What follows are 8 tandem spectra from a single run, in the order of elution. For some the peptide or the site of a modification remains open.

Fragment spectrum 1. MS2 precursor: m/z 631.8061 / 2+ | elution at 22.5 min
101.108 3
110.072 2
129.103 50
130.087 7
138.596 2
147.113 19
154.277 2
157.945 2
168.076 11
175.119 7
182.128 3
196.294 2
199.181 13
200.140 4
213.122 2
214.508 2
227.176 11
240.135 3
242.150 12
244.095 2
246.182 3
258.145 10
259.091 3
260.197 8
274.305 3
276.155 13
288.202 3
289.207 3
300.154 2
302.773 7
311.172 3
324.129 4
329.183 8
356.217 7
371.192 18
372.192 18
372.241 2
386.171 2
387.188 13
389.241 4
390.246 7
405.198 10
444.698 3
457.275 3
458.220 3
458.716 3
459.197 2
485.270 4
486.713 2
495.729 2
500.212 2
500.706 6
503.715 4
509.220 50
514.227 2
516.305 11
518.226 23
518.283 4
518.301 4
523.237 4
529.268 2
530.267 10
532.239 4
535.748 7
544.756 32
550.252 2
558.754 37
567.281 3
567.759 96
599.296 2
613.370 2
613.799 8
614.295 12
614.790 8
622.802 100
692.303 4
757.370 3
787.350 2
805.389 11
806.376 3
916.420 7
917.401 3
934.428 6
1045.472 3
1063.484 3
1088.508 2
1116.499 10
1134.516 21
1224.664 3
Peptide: KAEELHAAEVK plus a calcium ion in place of two protons (+37.947 Da), site not determined
Estimated probability: 90%
Assignments: y1 at 147.11 | y2 at 246.18 | y6 at 692.30 | y7 at 805.39 | y8 at 934.43 | y9 at 1063.48 | y9(2+) at 532.24 | y10 at 1134.52 | y10(2+) at 567.76 | b2 at 200.14 | b3 at 329.18 | b4 at 458.22 | b9(2+) at 509.22 | b10 at 1116.50 | b10(2+) at 558.75 | y1-H2O at 129.10 | y1-NH3 at 130.09 | y8-H2O at 916.42 | y8-NH3 at 917.40 | y8-H2O(2+) at 458.72 | y9-H2O at 1045.47 | y9-H2O(2+) at 523.24 | b2-H2O at 182.13 | b3-H2O at 311.17 | b9-H2O(2+) at 500.21 | b9-NH3(2+) at 500.71 | a1 at 101.11 | a10 at 1088.51 | precursor-H2O(2+) at 622.80 | internal EE at 259.09 | immonium H at 110.07

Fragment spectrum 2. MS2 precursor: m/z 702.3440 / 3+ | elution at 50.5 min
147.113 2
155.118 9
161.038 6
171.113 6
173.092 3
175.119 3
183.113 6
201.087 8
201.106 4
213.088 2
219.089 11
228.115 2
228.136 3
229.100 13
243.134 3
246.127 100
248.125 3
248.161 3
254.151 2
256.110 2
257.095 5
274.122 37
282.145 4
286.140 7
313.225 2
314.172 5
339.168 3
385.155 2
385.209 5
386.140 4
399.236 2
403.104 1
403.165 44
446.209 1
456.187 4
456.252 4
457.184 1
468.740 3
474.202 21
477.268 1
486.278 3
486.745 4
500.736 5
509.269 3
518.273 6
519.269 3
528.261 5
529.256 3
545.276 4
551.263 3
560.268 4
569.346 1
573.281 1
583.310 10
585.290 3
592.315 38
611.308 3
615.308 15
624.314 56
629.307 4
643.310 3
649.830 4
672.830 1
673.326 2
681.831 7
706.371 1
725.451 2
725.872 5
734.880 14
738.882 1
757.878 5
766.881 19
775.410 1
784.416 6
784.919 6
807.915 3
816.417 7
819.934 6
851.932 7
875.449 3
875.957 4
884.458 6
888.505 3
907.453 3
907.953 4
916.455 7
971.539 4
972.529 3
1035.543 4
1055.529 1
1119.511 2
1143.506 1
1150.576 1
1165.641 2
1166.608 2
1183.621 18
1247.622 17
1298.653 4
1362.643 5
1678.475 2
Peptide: not identified

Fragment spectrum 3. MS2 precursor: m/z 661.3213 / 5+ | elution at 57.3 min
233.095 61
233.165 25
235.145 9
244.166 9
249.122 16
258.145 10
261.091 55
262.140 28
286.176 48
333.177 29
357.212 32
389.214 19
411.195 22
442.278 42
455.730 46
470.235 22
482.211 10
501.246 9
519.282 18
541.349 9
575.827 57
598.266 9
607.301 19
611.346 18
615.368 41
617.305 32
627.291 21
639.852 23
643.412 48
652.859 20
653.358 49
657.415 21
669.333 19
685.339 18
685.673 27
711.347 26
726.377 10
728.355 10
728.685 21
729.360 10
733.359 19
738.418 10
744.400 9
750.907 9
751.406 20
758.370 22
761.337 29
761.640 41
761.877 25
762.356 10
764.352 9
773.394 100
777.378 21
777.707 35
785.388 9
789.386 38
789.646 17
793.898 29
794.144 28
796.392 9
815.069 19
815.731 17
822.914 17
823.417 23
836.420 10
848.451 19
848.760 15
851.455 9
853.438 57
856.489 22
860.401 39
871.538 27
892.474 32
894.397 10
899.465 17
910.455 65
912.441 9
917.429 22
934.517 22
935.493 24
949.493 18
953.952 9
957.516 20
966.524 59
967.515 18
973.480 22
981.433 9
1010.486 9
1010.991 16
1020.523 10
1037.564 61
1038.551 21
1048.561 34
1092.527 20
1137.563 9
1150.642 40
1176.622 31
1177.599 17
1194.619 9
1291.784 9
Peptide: MEISHYVLFEGQSHH(cam)IAENIHGVFHADK
Estimated probability: 60%
Close rivals: MEISHYVLFEGQSH(cam)HIAENIHGVFHADK (10%); something else (30%)
The fragments leave the site open.
Assignments (first sequence): y2 at 262.14 | y3 at 333.18 | y4 at 470.24 | y5 at 617.31 | y7 at 773.39 | y8 at 910.46 | y8(2+) at 455.73 | y12(2+) at 669.33 | y14(2+) at 822.91 | y18(3+) at 685.34 | y19(3+) at 728.36 | y20(3+) at 777.38 | y21(3+) at 815.07 | b2 at 261.09 | b5 at 598.27 | b6 at 761.34 | b7 at 860.40 | b8 at 973.48 | a2 at 233.10 | internal ISHY at 501.25 | y18(3+) 13C at 685.67 | y19(3+) 13C at 728.69 | y20(3+) 13C at 777.71 | y14(2+) 13C at 823.42

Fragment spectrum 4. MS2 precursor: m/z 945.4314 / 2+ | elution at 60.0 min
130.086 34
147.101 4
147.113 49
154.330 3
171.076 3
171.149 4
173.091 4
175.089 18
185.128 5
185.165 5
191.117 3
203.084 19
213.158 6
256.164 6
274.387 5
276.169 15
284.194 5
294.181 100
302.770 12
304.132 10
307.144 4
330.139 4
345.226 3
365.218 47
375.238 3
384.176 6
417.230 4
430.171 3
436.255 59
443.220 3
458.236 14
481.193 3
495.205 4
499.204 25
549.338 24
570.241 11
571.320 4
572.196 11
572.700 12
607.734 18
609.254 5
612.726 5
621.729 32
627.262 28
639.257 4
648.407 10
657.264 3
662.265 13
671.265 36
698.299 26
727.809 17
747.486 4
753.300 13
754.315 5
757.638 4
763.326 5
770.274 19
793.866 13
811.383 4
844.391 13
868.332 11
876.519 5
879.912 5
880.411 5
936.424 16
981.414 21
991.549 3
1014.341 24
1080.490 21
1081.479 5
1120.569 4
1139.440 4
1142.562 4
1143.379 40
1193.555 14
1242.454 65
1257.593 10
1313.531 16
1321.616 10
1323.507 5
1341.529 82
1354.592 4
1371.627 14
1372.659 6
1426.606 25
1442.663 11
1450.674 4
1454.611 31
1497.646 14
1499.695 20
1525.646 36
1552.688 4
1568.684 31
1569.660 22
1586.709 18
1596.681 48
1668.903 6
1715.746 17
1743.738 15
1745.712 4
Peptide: MATSGANDEDEVVIAAFK with a sodium ion in place of a proton (+21.982 Da) (unlocalised)
Estimated probability: 90%
Assignments: y1 at 147.11 | y2 at 294.18 | y3 at 365.22 | y4 at 436.26 | y5 at 549.34 | y6 at 648.41 | y8 at 876.52 | y9 at 991.55 | y11 at 1257.59 | y12 at 1371.63 | y13 at 1442.66 | y14 at 1499.70 | y15 at 1586.71 | y15(2+) at 793.87 | y16(2+) at 844.39 | y17(2+) at 879.91 | b2 at 203.08 | b3 at 304.13 | b8 at 770.27 | b10 at 1014.34 | b11 at 1143.38 | b12 at 1242.45 | b13 at 1341.53 | b14 at 1454.61 | b15 at 1525.65 | b16 at 1596.68 | b17 at 1743.74 | y1-NH3 at 130.09 | y2-H2O at 276.17 | b5-H2O at 430.17 | b13-H2O at 1323.51 | a2 at 175.09 | a13 at 1313.53 | a14 at 1426.61 | a15 at 1497.65 | a16 at 1568.68 | a17 at 1715.75 | precursor-H2O(2+) at 936.42 | internal AT at 173.09 | internal IA at 185.13 | internal VI-CO at 185.17 | internal VI at 213.16 | internal IAA at 256.16 | internal VIA at 284.19 | internal SGAN at 330.14 | y17(2+) 13C at 880.41

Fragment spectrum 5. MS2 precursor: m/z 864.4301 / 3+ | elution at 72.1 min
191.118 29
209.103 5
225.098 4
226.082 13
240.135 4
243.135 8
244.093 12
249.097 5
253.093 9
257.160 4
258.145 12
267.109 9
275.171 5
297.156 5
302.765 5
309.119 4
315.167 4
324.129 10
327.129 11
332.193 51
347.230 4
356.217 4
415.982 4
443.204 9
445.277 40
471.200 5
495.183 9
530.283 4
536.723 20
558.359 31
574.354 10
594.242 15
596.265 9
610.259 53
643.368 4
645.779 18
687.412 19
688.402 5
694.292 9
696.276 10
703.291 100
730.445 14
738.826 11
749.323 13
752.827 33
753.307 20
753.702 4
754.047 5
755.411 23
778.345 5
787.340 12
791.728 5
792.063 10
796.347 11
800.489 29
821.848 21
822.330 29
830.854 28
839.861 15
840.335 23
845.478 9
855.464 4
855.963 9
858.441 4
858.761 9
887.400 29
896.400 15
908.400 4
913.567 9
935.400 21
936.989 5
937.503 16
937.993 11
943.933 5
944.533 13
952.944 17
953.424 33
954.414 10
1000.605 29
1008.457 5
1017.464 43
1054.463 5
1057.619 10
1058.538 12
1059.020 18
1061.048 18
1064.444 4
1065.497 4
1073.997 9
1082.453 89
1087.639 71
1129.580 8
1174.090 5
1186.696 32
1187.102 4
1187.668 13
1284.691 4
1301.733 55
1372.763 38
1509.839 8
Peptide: AFDHD(-h2o)GAGSIEHADVSSILEILGQK
Estimated probability: 85%
Close rivals: something else (15%)
Assignments: y2 at 275.17 | y3 at 332.19 | y4 at 445.28 | y5 at 558.36 | y6 at 687.41 | y7 at 800.49 | y8 at 913.57 | y9 at 1000.61 | y10 at 1087.64 | y11 at 1186.70 | y12 at 1301.73 | y13 at 1372.76 | y14 at 1509.84 | y14(2+) at 755.41 | y21(2+) at 1061.05 | y22(2+) at 1129.58 | y23(2+) at 1187.10 | y23(3+) at 791.73 | b4 at 471.20 | b7 at 696.28 | b8 at 753.31 | b9 at 840.34 | b10 at 953.42 | b11 at 1082.45 | b12(2+) at 610.26 | b13(2+) at 645.78 | b14(2+) at 703.29 | b15(2+) at 752.83 | b16(2+) at 796.35 | b17(2+) at 839.86 | b18(2+) at 896.40 | b19(2+) at 952.94 | b20(2+) at 1017.46 | b21(2+) at 1074.00 | y2-H2O at 257.16 | y2-NH3 at 258.15 | y3-NH3 at 315.17 | y12-NH3 at 1284.69 | b9-H2O at 822.33 | b10-H2O at 935.40 | b11-H2O at 1064.44 | b14-H2O(2+) at 694.29 | b16-H2O(2+) at 787.34 | b17-H2O(2+) at 830.85 | b18-H2O(2+) at 887.40 | b19-H2O(2+) at 943.93 | b20-H2O(2+) at 1008.46 | a2 at 191.12 | a4 at 443.20 | a11 at 1054.46 | precursor-NH3(3+) at 858.76 | internal HA at 209.10 | internal DH-CO at 225.10 | internal D(-h2o)GA at 226.08 | internal IE at 243.14 | internal EH-H2O at 249.10 | internal DH at 253.09 | internal EH at 267.11 | internal HAD at 324.13 | internal ILE at 356.22 | y23(3+) 13C at 792.06

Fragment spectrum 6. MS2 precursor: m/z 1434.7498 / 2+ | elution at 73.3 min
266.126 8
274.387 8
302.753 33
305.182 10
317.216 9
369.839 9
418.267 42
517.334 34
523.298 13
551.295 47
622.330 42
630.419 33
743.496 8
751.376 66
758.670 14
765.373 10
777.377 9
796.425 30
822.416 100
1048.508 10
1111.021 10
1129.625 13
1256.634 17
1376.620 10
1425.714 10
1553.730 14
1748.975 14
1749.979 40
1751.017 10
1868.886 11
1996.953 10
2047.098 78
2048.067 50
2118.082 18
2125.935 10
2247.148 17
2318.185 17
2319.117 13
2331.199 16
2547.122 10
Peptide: TAAIH(cam)AEAPEFVQMSVEQEILVTGIK
Estimated probability: 75%
Close rivals: something else (25%)
Assignments: y3 at 317.22 | y4 at 418.27 | y5 at 517.33 | y6 at 630.42 | y7 at 743.50 | y10 at 1129.63 | y18 at 2047.10 | y19 at 2118.08 | y20 at 2247.15 | y21 at 2318.19 | y22(2+) at 1256.63 | b5 at 551.30 | b6 at 622.33 | b7 at 751.38 | b8 at 822.42 | b10 at 1048.51 | b14 at 1553.73 | b14(2+) at 777.38 | b17 at 1868.89 | b18 at 1996.95 | b20-H2O(2+) at 1111.02 | a5 at 523.30 | precursor-H2O(2+) at 1425.71 | internal H(cam)A at 266.13

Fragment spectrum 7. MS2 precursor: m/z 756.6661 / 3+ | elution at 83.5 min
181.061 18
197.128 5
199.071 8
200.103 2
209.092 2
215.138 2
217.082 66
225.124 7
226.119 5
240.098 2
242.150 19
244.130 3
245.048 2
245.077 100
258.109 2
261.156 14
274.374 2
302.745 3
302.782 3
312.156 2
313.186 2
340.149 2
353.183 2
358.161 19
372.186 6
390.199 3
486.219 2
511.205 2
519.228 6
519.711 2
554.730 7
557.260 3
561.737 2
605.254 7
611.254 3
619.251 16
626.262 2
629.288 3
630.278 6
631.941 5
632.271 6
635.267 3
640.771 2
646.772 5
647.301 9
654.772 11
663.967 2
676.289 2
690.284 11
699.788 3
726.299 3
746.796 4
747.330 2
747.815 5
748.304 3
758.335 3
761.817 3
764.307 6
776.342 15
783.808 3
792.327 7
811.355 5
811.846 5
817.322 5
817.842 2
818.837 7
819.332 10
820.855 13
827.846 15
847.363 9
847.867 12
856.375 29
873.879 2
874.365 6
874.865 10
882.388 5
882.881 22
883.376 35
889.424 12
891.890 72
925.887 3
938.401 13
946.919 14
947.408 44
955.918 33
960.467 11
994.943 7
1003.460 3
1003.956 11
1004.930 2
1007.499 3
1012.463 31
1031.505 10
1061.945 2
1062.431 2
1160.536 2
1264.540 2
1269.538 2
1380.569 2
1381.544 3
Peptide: DELQAALEEAEAALEQEENK, carrying a calcium ion in place of two protons (+37.947 Da) at an undetermined site
Estimated probability: 90%
Assignments: y2 at 261.16 | y3 at 390.20 | y5 at 647.30 | y6 at 776.34 | y7 at 889.42 | y8 at 960.47 | y9 at 1031.51 | y11 at 1269.54 | y11(2+) at 635.27 | y12(2+) at 699.79 | y13(2+) at 764.31 | y14(2+) at 820.86 | y15(2+) at 856.38 | y16(2+) at 891.89 | y17(2+) at 955.92 | y18(2+) at 1012.46 | b2 at 245.08 | b3 at 358.16 | b4 at 486.22 | b5 at 557.26 | y2-NH3 at 244.13 | y3-H2O at 372.19 | y5-H2O at 629.29 | y5-NH3 at 630.28 | y6-H2O at 758.34 | y11-H2O(2+) at 626.26 | y12-H2O at 1380.57 | y12-NH3 at 1381.54 | y14-H2O(2+) at 811.85 | y15-H2O(2+) at 847.36 | y15-NH3(2+) at 847.87 | y16-H2O(2+) at 882.88 | y16-NH3(2+) at 883.38 | y17-H2O(2+) at 946.92 | y17-NH3(2+) at 947.41 | y18-H2O(2+) at 1003.46 | y18-NH3(2+) at 1003.96 | b3-H2O at 340.15 | a2 at 217.08 | internal QA at 200.10 | internal EQ-H2O at 240.10 | internal LQ at 242.15 | internal EQ at 258.11 | internal LQA at 313.19

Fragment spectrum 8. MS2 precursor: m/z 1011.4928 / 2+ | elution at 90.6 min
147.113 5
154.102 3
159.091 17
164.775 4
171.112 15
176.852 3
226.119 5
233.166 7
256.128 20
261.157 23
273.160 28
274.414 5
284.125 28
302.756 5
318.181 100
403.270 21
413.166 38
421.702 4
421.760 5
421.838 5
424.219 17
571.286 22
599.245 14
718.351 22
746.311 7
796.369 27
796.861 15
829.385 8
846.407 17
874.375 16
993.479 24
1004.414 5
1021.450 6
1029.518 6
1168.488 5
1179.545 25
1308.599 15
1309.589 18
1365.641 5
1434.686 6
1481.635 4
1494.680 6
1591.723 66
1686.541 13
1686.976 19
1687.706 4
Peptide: LGFLPE(cam)EWFQFFYNK
Estimated probability: 50%
Close rivals: LGFLPEE(cam)WFQFFYNK (20%); something else (30%)
The fragments leave the site open.
Assignments (first sequence): y1 at 147.11 | y2 at 261.16 | y3 at 424.22 | y4 at 571.29 | y5 at 718.35 | y6 at 846.41 | y7 at 993.48 | y8 at 1179.55 | y9 at 1308.60 | y10 at 1494.68 | y11 at 1591.72 | y11(2+) at 796.37 | b2 at 171.11 | b3 at 318.18 | b8 at 1029.52 | y6-NH3 at 829.39 | b11-NH3 at 1434.69 | internal PE(cam)-CO at 256.13 | internal PE(cam) at 284.13 | internal PE(cam)E at 413.17 | internal PE(cam)EW at 599.25 | internal PE(cam)EWF at 746.31 | internal PE(cam)EWFQ at 874.38 | immonium W at 159.09

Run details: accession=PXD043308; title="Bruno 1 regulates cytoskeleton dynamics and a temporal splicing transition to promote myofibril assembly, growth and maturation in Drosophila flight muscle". Sample source (organism): Drosophila melanogaster. Recorded for this sample: material: flight muscle. Digestion of the proteins employed trypsin. The instrument in this experiment was Q Exactive HF; ions were fragmented by HCD.